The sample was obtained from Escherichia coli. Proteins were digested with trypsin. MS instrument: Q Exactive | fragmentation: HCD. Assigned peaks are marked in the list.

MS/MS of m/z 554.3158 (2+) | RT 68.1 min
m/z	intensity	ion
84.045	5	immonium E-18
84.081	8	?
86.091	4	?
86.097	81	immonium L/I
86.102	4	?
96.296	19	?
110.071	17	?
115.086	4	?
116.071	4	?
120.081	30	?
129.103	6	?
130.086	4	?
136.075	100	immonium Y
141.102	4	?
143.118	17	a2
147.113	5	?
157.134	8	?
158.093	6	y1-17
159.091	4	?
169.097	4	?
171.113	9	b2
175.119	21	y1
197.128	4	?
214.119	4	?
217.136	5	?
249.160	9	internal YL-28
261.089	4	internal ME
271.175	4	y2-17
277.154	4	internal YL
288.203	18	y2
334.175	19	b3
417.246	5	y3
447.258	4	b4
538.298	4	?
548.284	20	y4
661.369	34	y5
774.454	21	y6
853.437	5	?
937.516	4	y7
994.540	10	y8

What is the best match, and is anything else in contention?
LGYLLMELR - 0.99

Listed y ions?
y1, y2, y3, y4, y5, y6, y7 and y8.

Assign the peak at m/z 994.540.
m/z 994.540 represents y8, namely the last 8 residues (GYLLMELR), charge 1+.